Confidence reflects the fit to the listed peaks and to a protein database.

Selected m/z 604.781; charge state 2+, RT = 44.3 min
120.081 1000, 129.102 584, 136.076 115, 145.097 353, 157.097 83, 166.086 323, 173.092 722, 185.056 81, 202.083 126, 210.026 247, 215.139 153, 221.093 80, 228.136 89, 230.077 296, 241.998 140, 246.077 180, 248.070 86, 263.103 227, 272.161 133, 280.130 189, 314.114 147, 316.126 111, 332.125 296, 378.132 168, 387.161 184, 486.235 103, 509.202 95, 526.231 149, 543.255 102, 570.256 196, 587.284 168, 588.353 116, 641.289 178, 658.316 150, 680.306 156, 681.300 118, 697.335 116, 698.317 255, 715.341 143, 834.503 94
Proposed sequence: TAVSNNAGVDNF
Assignment confidence: 0.99
Bond coverage: 7 of 11; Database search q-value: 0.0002; From protein: Succinyl-CoA:3-ketoacid coenzyme A transferase 1, mitochondrial (OXCT1, P55809); Protein positions: 86-97; Measured neutral mass: 1207.547 Da; Stretches of unproven order: T1-A2, S4-N6, V9-D10
Interpreted peaks: 120.081: Imm-F; 129.102: int GV-CO; 145.097: a2; 157.097: int GV; 166.086: y1; 173.092: b2; 202.083: int SN; 228.136: int AGV; 230.077: int DN; 263.103: y2-NH3; 272.161: b3; 280.130: y2; 316.126: int SNN; 378.132: y3-NH3; 387.161: int SNNA; 570.256: b6-NH3; 587.284: b6; 641.289: b7-NH3; 658.316: b7; 697.335: b8-H2O; 698.317: b8-NH3; 715.341: b8

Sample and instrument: The sample was obtained from Homo sapiens. Digest: chymotrypsin. The mass spectrometer used was Orbitrap Eclipse, with HCD as the fragmentation method.